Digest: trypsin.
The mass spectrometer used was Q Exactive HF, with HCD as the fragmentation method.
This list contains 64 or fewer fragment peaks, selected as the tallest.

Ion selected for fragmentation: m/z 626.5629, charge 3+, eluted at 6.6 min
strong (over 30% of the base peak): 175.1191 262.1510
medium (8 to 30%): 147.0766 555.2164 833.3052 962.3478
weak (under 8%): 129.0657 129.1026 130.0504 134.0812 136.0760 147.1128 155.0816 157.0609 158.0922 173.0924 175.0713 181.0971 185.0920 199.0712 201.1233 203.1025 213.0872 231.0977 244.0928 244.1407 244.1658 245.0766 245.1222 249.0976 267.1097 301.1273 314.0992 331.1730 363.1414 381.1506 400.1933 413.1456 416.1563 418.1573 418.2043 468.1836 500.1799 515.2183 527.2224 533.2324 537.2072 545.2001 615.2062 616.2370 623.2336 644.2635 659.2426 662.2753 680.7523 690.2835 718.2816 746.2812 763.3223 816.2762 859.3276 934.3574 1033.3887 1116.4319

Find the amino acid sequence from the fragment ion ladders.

With m/z 626.5629 and charge 3+, the precursor has a neutral mass of 1876.667 Da.

y series, read from the C-terminus, starting from water plus a proton (19.018):
y1 175.1191: +156.1013 = R
y2 262.1510: +87.0319 = S
y3 413.1456: +150.9946 = C(+47.98)
y4 500.1799: +87.0343 = S
y5 615.2062: +115.0263 = D
From the last y ion to the intact peptide (MH+): 1262.47 = a gap that this step does not resolve

The b-ion series, read from the N-terminus, with a start of 1.007 (one proton):
b2 175.0713: +174.0640 = a mass that would fit S + S
b4 418.1573: +243.0860 = a gap that fits D + Q, or E + N, or G + W (order open)
b5 555.2164: +137.0591 = H
b6 718.2816: +163.0652 = Y
b7 833.3052: +115.0236 = D
b8 962.3478: +129.0426 = E
b9 1033.3887: +71.0409 = A

b 1033.3887 plus y 615.2062 differs from the neutral mass plus two protons by 230.09 = a gap that fits E + T (order open)

Together the steps give [174.0640][243.0860]HYDEA[230.09]DSC(triox)SR, with each open stretch written as its mass.

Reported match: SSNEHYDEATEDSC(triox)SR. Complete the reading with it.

- SS: calculated 174.064, observed 174.0640
- NE: calculated 243.086, observed 243.0860
- TE: calculated 230.090, observed 230.09
Its calculated mass is 1876.665 Da, and the precursor gives 1876.667.

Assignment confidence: 0.90
Fragment annotation:
| m/z | ion |
|---|---|
| 136.0760 | imm Y |
| 147.0766 | a2 |
| 155.0816 | AT-H2O internal |
| 157.0609 | b2-H2O |
| 158.0922 | y1-NH3 |
| 173.0924 | AT internal |
| 175.0713 | b2 |
| 175.1191 | y1 |
| 203.1025 | TE-CO internal |
| 213.0872 | TE-H2O internal |
| 231.0977 | TE internal |
| 244.0928 | NE internal |
| 244.1407 | y2-H2O |
| 245.0766 | DE internal |
| 245.1222 | y2-NH3 |
| 249.0976 | EH-H2O internal |
| 262.1510 | y2 |
| 267.1097 | EH internal |
| 301.1273 | HY internal |
| 363.1414 | NEH-H2O internal |
| 381.1506 | NEH internal |
| 413.1456 | y3 |
| 416.1563 | HYD internal |
| 418.1573 | b4 |
| 468.1836 | SNEH internal |
| 500.1799 | y4 |
| 527.2224 | a5 |
| 537.2072 | b5-H2O |
| 545.2001 | EHYD internal |
| 555.2164 | b5 |
| 615.2062 | y5 |
| 623.2336 | b11-H2O^2+ |
| 680.7523 | b12-H2O^2+ |
| 690.2835 | a6 |
| 718.2816 | b6 |
| 816.2762 | b7-NH3 |
| 833.3052 | b7 |
| 934.3574 | a8 |
| 962.3478 | b8 |
| 1033.3887 | b9 |
| 1116.4319 | b10-H2O |